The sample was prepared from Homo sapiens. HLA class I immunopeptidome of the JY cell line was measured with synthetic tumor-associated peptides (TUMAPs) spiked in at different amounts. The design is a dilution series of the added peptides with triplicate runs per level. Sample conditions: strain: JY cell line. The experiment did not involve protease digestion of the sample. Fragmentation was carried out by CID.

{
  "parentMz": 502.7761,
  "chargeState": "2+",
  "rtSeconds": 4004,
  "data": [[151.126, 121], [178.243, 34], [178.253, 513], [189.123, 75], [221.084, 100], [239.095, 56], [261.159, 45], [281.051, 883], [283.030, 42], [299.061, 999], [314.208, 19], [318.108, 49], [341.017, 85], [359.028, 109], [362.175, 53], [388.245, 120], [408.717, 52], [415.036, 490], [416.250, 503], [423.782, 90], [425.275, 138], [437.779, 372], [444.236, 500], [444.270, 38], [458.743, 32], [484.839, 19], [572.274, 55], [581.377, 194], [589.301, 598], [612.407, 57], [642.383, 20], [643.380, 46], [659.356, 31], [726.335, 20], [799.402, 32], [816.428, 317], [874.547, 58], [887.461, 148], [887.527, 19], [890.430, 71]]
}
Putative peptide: TLM(+15.99)NLGGLAV
Reliability: probable
Could also be: none
Formula: C43H77N11O14S; Precursor error: +0.4 ppm; Share of listed intensity explained: 25%; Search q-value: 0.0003; Source protein: Transgelin-2 (TAGLN2, P37802); Residues: 128-137; Precursor neutral mass: 1003.538 Da
Labelled peaks: 189.123 = y2, 362.175 = b3, 416.250 = y5, 572.274 = b5-NH3, 589.301 = b5, 643.380 = y7, 799.402 = b8-NH3, 816.428 = b8, 887.461 = b9